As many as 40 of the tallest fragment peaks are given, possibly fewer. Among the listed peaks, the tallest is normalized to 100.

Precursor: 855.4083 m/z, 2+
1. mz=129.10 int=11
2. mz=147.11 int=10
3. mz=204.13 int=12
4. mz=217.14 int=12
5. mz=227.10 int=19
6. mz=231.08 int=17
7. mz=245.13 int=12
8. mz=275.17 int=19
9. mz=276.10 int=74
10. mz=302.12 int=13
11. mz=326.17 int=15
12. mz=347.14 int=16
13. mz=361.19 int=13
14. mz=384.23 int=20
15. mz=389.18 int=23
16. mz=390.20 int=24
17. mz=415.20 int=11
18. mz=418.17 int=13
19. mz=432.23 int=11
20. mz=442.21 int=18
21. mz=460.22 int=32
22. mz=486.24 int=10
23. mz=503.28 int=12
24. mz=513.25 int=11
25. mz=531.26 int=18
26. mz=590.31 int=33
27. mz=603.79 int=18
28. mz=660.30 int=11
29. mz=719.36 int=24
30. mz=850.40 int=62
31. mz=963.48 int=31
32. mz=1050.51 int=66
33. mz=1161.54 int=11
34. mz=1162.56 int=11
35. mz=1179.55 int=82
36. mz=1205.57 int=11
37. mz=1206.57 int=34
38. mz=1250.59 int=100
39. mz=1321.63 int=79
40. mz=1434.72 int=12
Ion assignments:
147.11	y1+
204.13	y2+
275.17	y3+
390.20	y4+
503.28	y5+
590.31	y6+
719.36	y7+
850.40	y8+
963.48	y9+
1050.51	y10+
1179.55	y11+
1250.59	y12+
1321.63	y13+
1434.72	y14+
276.10	b3+
389.18	b4+
460.22	b5+
531.26	b6+
660.30	b7+
129.10	y1-H2O+
1161.54	y11-H2O+
442.21	b5-H2O+
513.25	b6-H2O+
361.19	a4+
432.23	a5+
217.14	internal ML-CO
245.13	internal ML
Rank 1: SGMLAAESIMESLDAGK 99%
Elemental formula: C70H120N18O27S2; Calculated monoisotopic mass: 1708.8012 Da; Mass error: +0.5 ppm; Share of listed intensity explained: 80%; Cleavages seen: 14 of 16; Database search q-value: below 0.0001; From protein: Electron transfer flavoprotein-ubiquinone oxidoreductase (NEZAVI_LOCUS7330, A0A9P0MGA7); Location: 393-409; Species: Nezara viridula; Observed mass: 1708.802 Da; Order taken from the database: S1-M3

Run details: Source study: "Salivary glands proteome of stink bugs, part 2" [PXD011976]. Sample: Nezara viridula. Sample conditions: material: salivary glands; sex and stage: mature female; extract: soluble protein extract, trypsin digest. Protease: trypsin. Acquired on Q Exactive Plus.